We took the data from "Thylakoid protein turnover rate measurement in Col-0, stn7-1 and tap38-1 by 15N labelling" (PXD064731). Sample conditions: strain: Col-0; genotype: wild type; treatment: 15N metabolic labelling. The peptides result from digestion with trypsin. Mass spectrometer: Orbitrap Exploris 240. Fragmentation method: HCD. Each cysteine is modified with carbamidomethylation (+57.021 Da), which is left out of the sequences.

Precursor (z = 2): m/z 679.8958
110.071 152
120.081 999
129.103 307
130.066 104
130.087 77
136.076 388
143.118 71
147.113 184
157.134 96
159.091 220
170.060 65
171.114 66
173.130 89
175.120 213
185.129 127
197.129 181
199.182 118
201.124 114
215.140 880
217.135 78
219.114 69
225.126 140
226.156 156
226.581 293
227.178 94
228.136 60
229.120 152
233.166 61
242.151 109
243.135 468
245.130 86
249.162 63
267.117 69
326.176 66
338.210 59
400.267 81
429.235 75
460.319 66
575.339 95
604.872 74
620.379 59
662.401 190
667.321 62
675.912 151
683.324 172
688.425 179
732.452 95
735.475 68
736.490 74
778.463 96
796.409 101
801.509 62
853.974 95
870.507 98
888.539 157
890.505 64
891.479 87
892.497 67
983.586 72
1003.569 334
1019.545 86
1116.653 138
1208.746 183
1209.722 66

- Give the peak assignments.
  y1 +K = 147.11, y4 +TIV = 460.32, y5 +D = 575.34, y6 +L = 688.43, y7 +I = 801.51, y8 +S = 888.54, y9 +D = 1003.57, y10 +L = 1116.65, b2 +EL = 243.14, y1-H2O = 129.10, y1-NH3 = 130.09, b2-H2O = 225.13, b3-H2O = 338.21, a2 = 215.14, internal-LLDS = 429.24

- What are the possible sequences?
  ELLDSILDTIVK (0.99)

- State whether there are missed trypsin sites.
  Count: 0.

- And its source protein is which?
  Exocyst complex component SEC8 (SEC8, Q93YU5), residues 448 to 459 (other genes whose proteins hold it: 3).

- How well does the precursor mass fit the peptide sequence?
  Referenced to the computed m/z of 679.8925, the error is +4.9 ppm.